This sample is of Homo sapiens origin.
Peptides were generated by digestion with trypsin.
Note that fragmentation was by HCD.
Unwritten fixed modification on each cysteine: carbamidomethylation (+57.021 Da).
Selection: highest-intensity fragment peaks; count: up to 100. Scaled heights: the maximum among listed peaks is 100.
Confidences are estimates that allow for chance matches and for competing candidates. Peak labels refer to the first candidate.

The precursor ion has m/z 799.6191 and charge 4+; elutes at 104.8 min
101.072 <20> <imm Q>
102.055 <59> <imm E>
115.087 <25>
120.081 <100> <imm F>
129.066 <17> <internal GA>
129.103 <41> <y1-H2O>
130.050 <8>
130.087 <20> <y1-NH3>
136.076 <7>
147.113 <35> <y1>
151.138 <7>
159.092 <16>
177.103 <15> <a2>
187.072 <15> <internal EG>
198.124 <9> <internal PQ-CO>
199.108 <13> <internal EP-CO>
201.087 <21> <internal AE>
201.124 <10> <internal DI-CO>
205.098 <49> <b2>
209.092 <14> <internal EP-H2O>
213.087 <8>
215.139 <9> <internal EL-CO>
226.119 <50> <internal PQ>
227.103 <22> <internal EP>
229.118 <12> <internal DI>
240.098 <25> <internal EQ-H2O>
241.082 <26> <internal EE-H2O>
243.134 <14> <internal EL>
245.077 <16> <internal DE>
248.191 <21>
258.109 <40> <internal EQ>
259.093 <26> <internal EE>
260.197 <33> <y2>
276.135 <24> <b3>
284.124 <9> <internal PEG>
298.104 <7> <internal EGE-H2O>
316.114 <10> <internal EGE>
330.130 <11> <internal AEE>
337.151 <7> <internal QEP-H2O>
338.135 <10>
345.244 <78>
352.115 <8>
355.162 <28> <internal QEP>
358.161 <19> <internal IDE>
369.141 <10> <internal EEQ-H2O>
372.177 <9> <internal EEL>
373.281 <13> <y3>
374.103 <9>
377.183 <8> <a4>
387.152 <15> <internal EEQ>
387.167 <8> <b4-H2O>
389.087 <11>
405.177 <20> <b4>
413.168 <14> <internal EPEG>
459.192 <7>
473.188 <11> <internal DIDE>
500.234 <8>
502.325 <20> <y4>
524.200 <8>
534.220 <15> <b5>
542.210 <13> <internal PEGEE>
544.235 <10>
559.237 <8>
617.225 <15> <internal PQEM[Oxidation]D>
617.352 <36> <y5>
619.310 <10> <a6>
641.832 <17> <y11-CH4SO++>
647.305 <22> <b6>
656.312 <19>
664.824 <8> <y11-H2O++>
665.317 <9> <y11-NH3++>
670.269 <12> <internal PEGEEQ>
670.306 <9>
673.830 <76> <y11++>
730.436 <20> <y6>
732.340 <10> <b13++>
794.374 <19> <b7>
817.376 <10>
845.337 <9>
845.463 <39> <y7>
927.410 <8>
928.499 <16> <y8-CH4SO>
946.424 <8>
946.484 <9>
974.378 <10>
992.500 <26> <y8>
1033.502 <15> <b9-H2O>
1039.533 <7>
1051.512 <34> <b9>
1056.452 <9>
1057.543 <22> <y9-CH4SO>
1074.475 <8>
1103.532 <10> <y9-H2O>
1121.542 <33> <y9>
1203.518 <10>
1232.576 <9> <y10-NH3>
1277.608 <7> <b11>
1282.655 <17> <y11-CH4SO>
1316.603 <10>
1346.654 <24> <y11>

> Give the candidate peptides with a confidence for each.
FGAEELFKEPEGEEQEPQEM[Oxidation]DIDEILK, 0.99

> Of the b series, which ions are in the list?
b2, b3, b4, b5, b6, b7, b9, b11 and b13.

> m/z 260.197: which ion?
m/z 260.197 is labelled y2, which refers to the last 2 residues (LK), charge 1+.